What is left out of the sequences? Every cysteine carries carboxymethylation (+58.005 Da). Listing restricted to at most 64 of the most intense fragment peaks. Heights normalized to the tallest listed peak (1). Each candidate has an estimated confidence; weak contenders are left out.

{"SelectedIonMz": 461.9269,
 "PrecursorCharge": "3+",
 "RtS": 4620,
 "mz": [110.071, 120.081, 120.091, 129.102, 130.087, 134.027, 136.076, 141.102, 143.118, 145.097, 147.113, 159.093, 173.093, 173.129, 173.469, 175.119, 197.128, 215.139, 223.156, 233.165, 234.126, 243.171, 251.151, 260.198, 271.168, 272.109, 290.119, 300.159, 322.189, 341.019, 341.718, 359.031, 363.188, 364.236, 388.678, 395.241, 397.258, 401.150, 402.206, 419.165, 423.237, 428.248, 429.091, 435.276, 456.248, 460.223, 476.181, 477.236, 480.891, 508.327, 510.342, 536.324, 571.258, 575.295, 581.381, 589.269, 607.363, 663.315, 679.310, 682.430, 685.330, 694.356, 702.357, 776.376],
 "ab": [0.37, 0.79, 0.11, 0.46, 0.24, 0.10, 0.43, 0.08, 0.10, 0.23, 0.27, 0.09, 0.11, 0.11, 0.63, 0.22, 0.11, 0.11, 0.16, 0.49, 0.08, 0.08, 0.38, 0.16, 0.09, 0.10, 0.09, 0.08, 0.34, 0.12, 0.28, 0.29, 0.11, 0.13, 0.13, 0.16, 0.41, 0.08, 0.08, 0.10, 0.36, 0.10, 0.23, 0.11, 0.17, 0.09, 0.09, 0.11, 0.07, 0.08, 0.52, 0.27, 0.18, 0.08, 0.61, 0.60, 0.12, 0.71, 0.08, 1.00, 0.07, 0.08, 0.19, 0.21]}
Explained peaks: {"147.113": "y1", "260.198": "y2", "397.258": "y3", "510.342": "y4", "581.381": "y5", "682.430": "y6", "341.718": "y6^2", "290.119": "b2", "419.165": "b3", "589.269": "b5", "702.357": "b6", "402.206": "b7^2", "129.102": "y1-H2O", "130.087": "y1-NH3", "243.171": "y2-NH3", "272.109": "b2-H2O", "401.150": "b3-H2O", "571.258": "b5-H2O", "685.330": "b6-NH3", "134.027": "a1", "300.159": "int ELG", "322.189": "int ALH", "364.236": "int LHI", "423.237": "int TALH", "435.276": "int ALHI", "110.071": "immonium H"}
Proposed sequence: CKELGITALHIK - 0.99
Calculated mass: 1382.7592 Da; Error: -0.2 ppm; Intensity explained: 48%; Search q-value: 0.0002; Species: Homo sapiens

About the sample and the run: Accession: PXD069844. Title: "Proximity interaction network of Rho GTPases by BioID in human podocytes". organism=Homo sapiens. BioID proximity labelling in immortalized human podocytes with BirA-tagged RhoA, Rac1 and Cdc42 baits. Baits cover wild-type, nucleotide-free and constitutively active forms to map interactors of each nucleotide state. Recorded for this sample: material: immortalized podocytes, streptavidin pulldown; treatment: BioID bait Rac1; genotype: nucleotide-free mutant. Enzyme used for proteolysis: trypsin. The instrument was Orbitrap Fusion.